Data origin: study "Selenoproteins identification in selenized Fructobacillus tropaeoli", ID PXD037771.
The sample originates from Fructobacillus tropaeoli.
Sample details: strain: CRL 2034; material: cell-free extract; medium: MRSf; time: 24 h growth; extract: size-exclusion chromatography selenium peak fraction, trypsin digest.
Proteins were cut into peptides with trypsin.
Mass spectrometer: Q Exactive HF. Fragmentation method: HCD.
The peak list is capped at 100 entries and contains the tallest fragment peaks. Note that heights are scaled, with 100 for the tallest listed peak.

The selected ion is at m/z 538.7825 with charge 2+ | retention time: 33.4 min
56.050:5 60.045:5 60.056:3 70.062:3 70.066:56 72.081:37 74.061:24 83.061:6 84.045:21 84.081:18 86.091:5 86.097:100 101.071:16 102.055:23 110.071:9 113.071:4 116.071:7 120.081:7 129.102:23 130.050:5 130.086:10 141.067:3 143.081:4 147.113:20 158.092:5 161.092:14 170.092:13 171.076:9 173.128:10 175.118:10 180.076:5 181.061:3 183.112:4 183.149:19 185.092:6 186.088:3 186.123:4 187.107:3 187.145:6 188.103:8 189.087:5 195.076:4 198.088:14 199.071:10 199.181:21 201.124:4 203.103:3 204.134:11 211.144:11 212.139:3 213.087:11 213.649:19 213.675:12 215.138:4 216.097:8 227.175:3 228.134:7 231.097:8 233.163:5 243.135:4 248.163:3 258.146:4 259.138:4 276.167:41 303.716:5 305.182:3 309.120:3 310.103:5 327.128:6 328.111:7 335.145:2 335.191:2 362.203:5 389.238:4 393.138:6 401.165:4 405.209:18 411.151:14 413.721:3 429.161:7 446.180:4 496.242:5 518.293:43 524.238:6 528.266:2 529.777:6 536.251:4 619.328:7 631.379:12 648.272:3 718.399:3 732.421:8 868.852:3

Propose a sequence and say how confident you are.
1. QSETILETR, probability 99%

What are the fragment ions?
imm. S = 60.045 | imm. T = 74.061 | imm. E-H2O = 84.045 | imm. L/I = 86.097 | a1 = 101.071 | imm. E = 102.055 | y1-NH3 = 158.092 | y1 = 175.118 | a2 = 188.103 | b2-H2O = 198.088 | b2-NH3 = 199.071 | b2 = 216.097 | y2-NH3 = 259.138 | y2 = 276.167 | b3-H2O = 327.128 | b3-NH3 = 328.111 | y3 = 405.209 | b4-NH3 = 429.161 | b4 = 446.180 | y4 = 518.293 | p-H2O++ = 529.777 | y5 = 631.379 | y6 = 732.421

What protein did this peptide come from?
Phosphate ABC transporter ATP-binding protein (FTRO_0013600, A0A3F3HDN4), residues 4 to 12 (not unique: other genes encoding it, 1).

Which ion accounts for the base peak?
m/z 86.097 is assigned as imm. L/I, that is, the immonium ion of leucine or isoleucine.

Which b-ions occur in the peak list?
b2 and b4.